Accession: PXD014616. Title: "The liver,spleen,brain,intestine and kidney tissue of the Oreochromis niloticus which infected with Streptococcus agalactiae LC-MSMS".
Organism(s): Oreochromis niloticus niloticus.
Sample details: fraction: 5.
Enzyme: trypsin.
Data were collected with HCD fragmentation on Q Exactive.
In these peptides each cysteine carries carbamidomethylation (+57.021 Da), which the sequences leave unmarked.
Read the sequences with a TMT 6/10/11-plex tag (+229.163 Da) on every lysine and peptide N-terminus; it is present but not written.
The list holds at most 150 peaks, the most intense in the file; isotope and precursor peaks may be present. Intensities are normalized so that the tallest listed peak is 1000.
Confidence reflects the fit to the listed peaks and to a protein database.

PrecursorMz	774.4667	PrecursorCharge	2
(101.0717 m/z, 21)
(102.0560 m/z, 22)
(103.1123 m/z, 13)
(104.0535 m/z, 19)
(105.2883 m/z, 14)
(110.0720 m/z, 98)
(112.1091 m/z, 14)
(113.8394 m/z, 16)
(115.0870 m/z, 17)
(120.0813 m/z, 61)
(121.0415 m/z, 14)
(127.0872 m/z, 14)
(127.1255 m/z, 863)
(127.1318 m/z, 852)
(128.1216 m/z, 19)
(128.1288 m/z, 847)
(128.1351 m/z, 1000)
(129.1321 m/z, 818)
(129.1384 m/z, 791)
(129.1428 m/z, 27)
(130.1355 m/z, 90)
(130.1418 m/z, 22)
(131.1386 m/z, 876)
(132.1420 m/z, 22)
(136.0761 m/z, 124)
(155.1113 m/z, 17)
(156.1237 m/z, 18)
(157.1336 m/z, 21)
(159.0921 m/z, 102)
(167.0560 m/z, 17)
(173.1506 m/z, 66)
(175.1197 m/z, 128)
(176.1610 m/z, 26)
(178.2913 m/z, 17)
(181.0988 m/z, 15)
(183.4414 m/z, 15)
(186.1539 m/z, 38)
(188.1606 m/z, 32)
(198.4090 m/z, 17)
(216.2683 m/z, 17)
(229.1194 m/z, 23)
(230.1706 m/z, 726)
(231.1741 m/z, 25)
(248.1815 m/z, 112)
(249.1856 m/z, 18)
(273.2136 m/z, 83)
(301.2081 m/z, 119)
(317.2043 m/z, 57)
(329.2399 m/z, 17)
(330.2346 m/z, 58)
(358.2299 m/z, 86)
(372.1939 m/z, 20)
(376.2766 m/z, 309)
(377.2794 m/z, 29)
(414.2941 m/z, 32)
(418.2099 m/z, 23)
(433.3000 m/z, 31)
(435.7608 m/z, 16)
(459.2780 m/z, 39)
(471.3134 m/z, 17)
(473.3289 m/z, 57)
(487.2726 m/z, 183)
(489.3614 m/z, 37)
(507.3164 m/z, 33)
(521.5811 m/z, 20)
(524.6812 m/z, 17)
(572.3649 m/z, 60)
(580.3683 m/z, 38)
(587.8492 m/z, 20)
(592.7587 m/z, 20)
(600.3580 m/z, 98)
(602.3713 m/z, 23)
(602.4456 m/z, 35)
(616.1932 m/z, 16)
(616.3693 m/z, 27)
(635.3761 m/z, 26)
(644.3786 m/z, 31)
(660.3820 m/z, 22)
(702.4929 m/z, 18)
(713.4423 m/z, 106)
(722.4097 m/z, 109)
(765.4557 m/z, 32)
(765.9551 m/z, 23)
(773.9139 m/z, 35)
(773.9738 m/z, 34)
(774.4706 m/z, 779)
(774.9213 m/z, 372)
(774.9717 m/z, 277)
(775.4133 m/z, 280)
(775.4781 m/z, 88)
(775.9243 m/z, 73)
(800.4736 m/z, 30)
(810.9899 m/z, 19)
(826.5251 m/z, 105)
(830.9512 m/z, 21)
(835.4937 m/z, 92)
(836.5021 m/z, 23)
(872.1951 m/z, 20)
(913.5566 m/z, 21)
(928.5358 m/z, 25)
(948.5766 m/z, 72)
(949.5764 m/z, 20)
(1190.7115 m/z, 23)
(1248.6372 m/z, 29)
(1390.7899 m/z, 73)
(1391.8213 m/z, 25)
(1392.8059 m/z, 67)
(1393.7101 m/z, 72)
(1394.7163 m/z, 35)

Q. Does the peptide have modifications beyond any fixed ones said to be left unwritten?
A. No reportable modification.

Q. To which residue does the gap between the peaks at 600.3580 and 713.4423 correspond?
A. gap=113.0843; residue=leucine or isoleucine (L/I); residue mass=113.0841

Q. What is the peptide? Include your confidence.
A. QELLLSQMK (almost certain)

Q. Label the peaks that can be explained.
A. 101.07 -> immonium Q; 102.06 -> immonium E; 104.05 -> immonium M; 127.13 -> reporter ion; 127.13 -> reporter ion; 128.12 -> reporter ion; 128.13 -> reporter ion; 128.14 -> reporter ion; 129.13 -> reporter ion; 129.14 -> reporter ion; 129.14 -> reporter ion; 130.14 -> reporter ion; 130.14 -> reporter ion; 131.14 -> reporter ion; 132.14 -> reporter ion 13C; 230.17 -> cleaved tag; 231.17 -> cleaved tag 13C; 330.23 -> a1; 358.23 -> b1; 376.28 -> y1; 377.28 -> y1 13C; 459.28 -> a2; 487.27 -> b2; 507.32 -> y2; 572.36 -> a3; 600.36 -> b3; 635.38 -> y3; 713.44 -> b4; 722.41 -> y4; 765.46 -> p-H2O^2; 765.96 -> p-H2O^2 13C; 774.47 -> p^2; 774.97 -> p^2 13C; 775.48 -> p^2 13C2; 826.53 -> b5; 835.49 -> y5; 836.50 -> y5 13C; 913.56 -> b6; 948.58 -> y6; 949.58 -> y6 13C; 1190.71 -> y8

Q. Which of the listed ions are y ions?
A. y1, y2, y3, y4, y5, y6 and y8.

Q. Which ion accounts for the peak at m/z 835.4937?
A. The signal at m/z 835.4937 corresponds to y5, namely the last 5 residues (LSQMK), charge 1+.

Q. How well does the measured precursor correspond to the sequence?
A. Calc. m/z 774.4652, error +1.9 ppm.

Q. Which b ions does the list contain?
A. b1, b2, b3, b4, b5 and b6.